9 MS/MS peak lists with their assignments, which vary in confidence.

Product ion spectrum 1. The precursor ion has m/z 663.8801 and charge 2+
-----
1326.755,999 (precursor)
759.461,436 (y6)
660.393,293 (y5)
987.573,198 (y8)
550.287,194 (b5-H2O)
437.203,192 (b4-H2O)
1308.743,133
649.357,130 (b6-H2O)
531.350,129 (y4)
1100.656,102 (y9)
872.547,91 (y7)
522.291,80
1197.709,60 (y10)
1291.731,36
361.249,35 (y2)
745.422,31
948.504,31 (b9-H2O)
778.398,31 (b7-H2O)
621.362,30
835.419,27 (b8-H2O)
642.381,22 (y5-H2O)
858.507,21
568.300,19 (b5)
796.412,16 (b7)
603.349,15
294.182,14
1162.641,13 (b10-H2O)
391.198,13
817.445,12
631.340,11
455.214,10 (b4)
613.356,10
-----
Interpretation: EPIDIVEGIK(hib)K
Assignment confidence: fairly high
Precursor mass error: +1.1 ppm
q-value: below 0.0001
Species: Mus musculus

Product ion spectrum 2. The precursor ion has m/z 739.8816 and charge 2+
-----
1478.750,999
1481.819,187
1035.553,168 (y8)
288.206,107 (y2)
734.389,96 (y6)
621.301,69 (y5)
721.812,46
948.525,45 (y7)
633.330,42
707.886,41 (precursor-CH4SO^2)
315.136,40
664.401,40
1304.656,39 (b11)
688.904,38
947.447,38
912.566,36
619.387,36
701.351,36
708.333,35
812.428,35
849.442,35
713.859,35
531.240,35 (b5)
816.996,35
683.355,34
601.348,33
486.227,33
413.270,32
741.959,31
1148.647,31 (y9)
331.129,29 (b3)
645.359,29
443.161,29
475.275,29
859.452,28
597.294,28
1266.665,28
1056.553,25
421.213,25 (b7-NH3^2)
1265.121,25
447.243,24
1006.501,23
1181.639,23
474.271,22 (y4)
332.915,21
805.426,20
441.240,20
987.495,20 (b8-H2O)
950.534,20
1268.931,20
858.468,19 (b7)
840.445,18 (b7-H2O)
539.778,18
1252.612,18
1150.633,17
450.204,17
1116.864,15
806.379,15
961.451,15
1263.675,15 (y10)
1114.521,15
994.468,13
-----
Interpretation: SQDLSK(hib)IM(ox)ADIR
Assignment confidence: fairly high
Precursor mass error: +2.7 ppm
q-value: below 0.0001
Species: Mus musculus

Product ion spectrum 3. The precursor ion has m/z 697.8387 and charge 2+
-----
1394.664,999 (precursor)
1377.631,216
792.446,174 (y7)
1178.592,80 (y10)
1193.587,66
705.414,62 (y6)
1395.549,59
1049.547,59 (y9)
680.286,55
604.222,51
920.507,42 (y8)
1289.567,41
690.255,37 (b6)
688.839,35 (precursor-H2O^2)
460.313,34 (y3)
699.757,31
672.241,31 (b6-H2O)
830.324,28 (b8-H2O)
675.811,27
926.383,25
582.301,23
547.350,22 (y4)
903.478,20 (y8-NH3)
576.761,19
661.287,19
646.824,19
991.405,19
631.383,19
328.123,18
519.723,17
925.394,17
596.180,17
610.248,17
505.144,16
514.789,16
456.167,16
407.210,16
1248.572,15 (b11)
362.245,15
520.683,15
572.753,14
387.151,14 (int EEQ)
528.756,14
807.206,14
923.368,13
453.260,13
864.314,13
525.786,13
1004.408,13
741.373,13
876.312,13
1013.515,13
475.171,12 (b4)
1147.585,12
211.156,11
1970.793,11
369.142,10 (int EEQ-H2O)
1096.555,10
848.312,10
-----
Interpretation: SEEEQSSASVK(hib)K
Assignment confidence: fairly high
Precursor mass error: +4.0 ppm
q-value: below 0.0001
Species: Mus musculus

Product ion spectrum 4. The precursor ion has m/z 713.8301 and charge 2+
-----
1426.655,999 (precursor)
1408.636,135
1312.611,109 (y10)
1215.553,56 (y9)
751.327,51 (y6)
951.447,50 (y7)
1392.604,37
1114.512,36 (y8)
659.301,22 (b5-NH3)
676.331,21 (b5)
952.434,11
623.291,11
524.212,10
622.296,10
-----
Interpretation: NPTYK(lac)EVC(cam)SEK
Assignment confidence: fairly high
Precursor mass error: +0.7 ppm
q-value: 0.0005
Species: Mus musculus

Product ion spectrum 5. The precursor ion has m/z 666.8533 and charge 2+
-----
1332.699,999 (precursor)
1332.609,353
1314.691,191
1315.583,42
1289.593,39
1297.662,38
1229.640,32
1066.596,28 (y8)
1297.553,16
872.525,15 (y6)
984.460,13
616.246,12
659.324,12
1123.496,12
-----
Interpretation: EHGHLEK(hib)LQR
Assignment confidence: very low

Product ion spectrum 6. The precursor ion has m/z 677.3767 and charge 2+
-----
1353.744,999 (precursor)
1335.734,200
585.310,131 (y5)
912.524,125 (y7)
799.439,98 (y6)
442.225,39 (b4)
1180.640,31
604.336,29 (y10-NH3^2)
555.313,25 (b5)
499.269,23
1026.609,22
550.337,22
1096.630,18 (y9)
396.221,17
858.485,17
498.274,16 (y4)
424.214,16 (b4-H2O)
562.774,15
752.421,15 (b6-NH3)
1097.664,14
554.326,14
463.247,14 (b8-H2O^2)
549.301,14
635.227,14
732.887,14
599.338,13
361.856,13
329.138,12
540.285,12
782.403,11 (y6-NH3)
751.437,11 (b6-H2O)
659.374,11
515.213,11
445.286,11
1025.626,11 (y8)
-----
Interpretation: EQALLK(hib)SSHVR
Assignment confidence: fairly high
Precursor mass error: -1.7 ppm
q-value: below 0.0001
Species: Mus musculus

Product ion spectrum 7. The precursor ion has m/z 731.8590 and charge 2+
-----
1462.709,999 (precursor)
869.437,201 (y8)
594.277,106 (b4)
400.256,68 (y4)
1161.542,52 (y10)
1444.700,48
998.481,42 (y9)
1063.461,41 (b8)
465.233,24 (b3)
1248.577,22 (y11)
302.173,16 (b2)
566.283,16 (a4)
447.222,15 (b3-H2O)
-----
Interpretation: K(hib)SYEPQEDPGVK
Assignment confidence: low

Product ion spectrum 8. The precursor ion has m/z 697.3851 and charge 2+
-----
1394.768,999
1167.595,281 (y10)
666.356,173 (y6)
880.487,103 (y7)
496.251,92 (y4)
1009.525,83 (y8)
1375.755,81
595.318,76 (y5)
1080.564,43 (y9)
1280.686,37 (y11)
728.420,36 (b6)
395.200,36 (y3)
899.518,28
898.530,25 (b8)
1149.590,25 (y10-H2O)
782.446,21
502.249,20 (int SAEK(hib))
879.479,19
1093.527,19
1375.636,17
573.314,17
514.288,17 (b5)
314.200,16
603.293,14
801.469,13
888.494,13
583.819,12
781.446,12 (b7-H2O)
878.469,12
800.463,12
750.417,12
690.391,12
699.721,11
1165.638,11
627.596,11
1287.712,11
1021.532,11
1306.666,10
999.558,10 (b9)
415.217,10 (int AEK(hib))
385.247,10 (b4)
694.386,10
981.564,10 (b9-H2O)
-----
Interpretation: LLSAEK(hib)AVTGYR
Assignment confidence: fairly high
Precursor mass error: -4.0 ppm
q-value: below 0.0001
Species: Mus musculus

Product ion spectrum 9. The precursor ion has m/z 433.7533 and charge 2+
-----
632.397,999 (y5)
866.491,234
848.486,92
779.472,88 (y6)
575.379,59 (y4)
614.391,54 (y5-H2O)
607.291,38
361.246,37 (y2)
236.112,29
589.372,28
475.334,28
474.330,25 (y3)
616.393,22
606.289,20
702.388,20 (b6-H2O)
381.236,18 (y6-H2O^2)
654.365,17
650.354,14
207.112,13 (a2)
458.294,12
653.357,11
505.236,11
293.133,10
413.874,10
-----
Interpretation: SFGTLK(hib)K
Assignment confidence: fairly high
Next best: SFGTLKK(hib) (very low)
Precursor mass error: +1.3 ppm
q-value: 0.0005
Species: Mus musculus

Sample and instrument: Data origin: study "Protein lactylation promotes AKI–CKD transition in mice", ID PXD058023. The sample analysed here came from Mus musculus. The protease here was trypsin. Instrument for these spectra: timsTOF Pro. Where isotope peaks gave a fragment's charge, it was converted to its singly charged m/z.